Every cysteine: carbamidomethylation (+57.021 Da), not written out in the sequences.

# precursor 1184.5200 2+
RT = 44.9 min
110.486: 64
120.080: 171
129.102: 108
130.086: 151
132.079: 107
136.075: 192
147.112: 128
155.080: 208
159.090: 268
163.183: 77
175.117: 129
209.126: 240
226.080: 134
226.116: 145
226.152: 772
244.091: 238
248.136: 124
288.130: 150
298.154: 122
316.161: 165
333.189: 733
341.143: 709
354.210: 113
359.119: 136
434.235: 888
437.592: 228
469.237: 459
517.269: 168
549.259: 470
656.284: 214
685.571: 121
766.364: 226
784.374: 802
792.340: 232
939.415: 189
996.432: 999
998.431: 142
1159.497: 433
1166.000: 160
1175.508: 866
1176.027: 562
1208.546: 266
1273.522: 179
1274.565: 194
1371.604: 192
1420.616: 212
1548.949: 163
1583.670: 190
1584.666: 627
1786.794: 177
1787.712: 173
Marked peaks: {"120.08": "immonium F", "129.10": "y1-H2O", "130.09": "y1-NH3", "136.08": "immonium Y", "147.11": "y1", "155.08": "int. PG", "159.09": "immonium W", "209.13": "b2-NH3", "226.08": "int. NE-H2O", "226.12": "int. PGA", "226.15": "b2", "244.09": "int. NE", "288.13": "int. TW", "316.16": "y2-NH3", "333.19": "y2", "341.14": "int. PGAD", "354.21": "b4", "359.12": "int. NED", "434.24": "y3", "469.24": "b5", "549.26": "y4", "766.36": "b8-H2O", "784.37": "b8", "792.34": "y6", "939.42": "y7", "996.43": "y8", "998.43": "y16-H2O++", "1159.50": "y9", "1175.51": "precursor-NH3++", "1208.55": "b11", "1273.52": "y10", "1371.60": "b12", "1420.62": "y11", "1583.67": "y12", "1584.67": "y12 13C"}
Interpretation: KPGADLSDYFNYGFNEDTWK at M+1 (confidence 90%)
Modified residues: none; Elemental formula: C109H147N25O35; Theoretical neutral mass: 2366.0491 Da; Intensity explained: 81%; Backbone bonds with an ion: 14 of 19; Protein match: Pre-mRNA 3'-end-processing factor FIP1 (FIP1L1, Q6UN15); Observed mass: 2367.025 Da (M+1 peak); Stretches of unproven order: K1-P2, G3-A4, L6-D8, N15-E16

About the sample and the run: Taxon: Homo sapiens. Digestion of the proteins employed trypsin. The method of fragmentation was HCD.